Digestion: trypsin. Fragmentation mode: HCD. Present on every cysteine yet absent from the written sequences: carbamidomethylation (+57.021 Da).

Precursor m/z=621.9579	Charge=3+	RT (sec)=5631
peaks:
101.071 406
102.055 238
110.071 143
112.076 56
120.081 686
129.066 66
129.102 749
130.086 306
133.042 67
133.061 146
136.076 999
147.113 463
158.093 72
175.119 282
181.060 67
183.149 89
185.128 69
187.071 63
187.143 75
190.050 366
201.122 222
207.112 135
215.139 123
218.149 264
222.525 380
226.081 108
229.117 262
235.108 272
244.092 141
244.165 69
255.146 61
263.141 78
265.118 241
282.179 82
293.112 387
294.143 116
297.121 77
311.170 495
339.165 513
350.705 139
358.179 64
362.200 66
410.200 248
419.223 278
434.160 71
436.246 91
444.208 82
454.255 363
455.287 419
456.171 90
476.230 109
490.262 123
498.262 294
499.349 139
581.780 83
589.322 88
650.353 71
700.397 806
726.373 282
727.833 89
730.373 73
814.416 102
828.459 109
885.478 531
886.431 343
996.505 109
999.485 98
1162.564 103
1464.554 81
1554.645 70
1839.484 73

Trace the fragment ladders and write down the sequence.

Since the precursor at m/z 621.9579 has charge 3+, its neutral mass is 1862.852 Da.

Reading the y ions from the C-terminus, with water plus a proton (19.018) as the start:
y1 147.113: +128.095 = K
y2 218.149: +71.036 = A
y4 476.230: +258.081 = a gap consistent with E + E
y5 589.322: +113.092 = L/I
y6 726.373: +137.051 = H
y8 999.485: +273.112 = a mass that would fit C(+57.02) + L/I, or S + W
y9 1162.564: +163.079 = Y
Spacing between the final y ion and MH+: 701.30 = a stretch of undetermined residues

b-ion series, N-terminus onward, starting at 1.007 (a proton):
b(n) 226.081: +225.074 = a stretch of undetermined residues
b(n) 339.165: +113.084 = L/I
b(n) 410.200: +71.035 = A

Between the cleavages of b 410.200 and y 1162.564, by the precursor mass: 292.10 = a mass that would fit E + Y

The steps fix <gap 225.074>LA<gap 292.10>Y<gap 273.112>HL<gap 258.081>AK, where a mass stands for residues that they leave open. Leu and Ile weigh the same, so both are written L.

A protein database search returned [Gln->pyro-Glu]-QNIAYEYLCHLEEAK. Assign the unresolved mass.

225.074 Da is [Gln->pyro-Glu]-QN, whose residues add up to 225.075.
292.10 Da is YE, whose residues add up to 292.106.
273.112 Da is LC[Carbamidomethyl], whose residues add up to 273.115.
258.081 Da is EE, whose residues add up to 258.085.
Total: 1862.851 Da calculated, 1862.852 Da from the precursor.

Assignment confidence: confident
Assignments: y1 at 147.113, y2 at 218.149, y4 at 476.230, y5 at 589.322, y6 at 726.373, y8 at 999.485, y9 at 1162.564, y9²⁺ at 581.780, y11²⁺ at 727.833, b2 at 226.081, b3 at 339.165, b4 at 410.200, y1-H2O at 129.102, y1-NH3 at 130.086, y2-NH3 at 201.122, a3 at 311.170, immonium Q at 101.071, immonium E at 102.055, immonium H at 110.071, immonium C(cam) at 133.042, immonium Y at 136.076